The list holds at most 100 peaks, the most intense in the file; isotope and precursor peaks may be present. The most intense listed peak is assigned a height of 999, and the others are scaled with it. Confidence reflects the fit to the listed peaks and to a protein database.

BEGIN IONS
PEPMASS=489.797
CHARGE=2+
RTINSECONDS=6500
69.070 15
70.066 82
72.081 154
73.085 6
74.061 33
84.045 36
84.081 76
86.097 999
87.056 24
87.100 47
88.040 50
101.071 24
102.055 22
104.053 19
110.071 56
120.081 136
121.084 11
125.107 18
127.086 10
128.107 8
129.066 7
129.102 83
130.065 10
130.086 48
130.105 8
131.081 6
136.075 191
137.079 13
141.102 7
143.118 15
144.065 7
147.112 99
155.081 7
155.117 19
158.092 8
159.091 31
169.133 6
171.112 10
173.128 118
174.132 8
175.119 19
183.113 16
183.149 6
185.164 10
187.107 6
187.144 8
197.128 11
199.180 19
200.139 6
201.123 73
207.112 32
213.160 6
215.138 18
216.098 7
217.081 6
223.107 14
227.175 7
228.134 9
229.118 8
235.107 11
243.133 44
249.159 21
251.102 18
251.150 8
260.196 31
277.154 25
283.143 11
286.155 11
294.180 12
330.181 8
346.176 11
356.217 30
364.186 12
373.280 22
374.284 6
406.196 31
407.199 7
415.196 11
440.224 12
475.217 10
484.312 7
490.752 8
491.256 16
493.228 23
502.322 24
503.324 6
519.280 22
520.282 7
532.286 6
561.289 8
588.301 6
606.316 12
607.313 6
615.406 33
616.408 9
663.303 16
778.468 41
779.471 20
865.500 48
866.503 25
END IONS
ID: LSYLELIK [confident]
Formula: C47H79N9O13
Monoisotopic mass: 977.5797 Da
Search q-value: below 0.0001
Source protein: Epiplakin 1 (EPPK1, A0A671YTV5)
Taxon: Sparus aurata
Measured neutral mass: 977.579 Da
Residues whose order the peaks leave open: none
Annotation:
84.045 imm. E-H2O
84.081 imm. K-NH3
86.097 imm. L/I
87.100 imm. L/I iso1
102.055 imm. E
129.102 y1-H2O
130.086 y1-NH3
130.105 y1-H2O iso1
136.075 imm. Y
137.079 imm. Y iso1
147.112 y1
173.128 a2
174.132 a2 iso1
183.113 b2-H2O
199.180 internal LI-CO
201.123 b2
215.138 internal LE-CO
223.107 internal SY-CO
227.175 internal LI
243.133 internal LE
249.159 internal YL-CO
251.102 internal SY
260.196 y2
277.154 internal YL
346.176 b3-H2O
356.217 internal LEL
364.186 b3
373.280 y3
374.284 y3 iso1
406.196 internal YLE
407.199 internal YLE iso1
484.312 y4-H2O
493.228 internal SYLE
502.322 y4
503.324 y4 iso1
519.280 internal YLEL
520.282 internal YLEL iso1
588.301 b5-H2O
606.316 b5
615.406 y5
616.408 y5 iso1
778.468 y6
779.471 y6 iso1
865.500 y7
866.503 y7 iso1

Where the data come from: Taxonomy: Sparus aurata. Recorded for this sample: material: skin mucus; treatment: hypoxia. Digestion enzyme: trypsin. Instrument of acquisition: Q Exactive.